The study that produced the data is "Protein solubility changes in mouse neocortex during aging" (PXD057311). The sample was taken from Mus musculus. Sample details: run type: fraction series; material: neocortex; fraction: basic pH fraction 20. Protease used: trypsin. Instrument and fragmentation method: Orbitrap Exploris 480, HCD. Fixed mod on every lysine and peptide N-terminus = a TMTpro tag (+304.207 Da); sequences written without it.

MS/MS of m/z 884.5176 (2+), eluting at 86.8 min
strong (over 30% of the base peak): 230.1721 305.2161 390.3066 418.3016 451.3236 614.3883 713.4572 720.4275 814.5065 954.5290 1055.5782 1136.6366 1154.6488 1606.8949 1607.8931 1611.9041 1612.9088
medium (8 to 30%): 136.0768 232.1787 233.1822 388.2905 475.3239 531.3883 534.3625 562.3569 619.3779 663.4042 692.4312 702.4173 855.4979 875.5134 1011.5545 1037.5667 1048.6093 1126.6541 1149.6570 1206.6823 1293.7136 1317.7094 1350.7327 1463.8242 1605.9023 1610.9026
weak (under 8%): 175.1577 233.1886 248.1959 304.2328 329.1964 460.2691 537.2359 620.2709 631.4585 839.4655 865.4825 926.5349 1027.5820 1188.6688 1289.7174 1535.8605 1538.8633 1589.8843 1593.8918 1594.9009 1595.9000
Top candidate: LGSGTYATVYK, probability 0.99
Formula: C69[13C]14H132N14[15N]4O23
Calculated monoisotopic mass: 1767.0064 Da
Error: +8.1 ppm
Matched intensity: 67%
Cleavages seen: 9 of 10
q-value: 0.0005
Neutral mass: 1767.021 Da
Order not fixed by the main ion series: Y6-A7
Fragment annotation: 451.32 [y1], 614.39 [y2], 713.46 [y3], 814.51 [y4], 1048.61 [y6], 1149.66 [y7], 1206.68 [y8], 1293.71 [y9], 1350.73 [y10], 418.30 [b1], 475.32 [b2], 562.36 [b3], 619.38 [b4], 720.43 [b5], 954.53 [b7], 1055.58 [b8], 1154.65 [b9], 1317.71 [b10], 1188.67 [y8-18], 702.42 [b5-18], 865.48 [b6-18], 1037.57 [b8-18], 1136.64 [b9-18], 390.31 [a1], 534.36 [a3], 692.43 [a5], 926.53 [a7], 1027.58 [a8], 1126.65 [a9], 1289.72 [a10], 875.51 [p-18^2], 136.08 [Imm-Y], 305.22 [cleaved tag]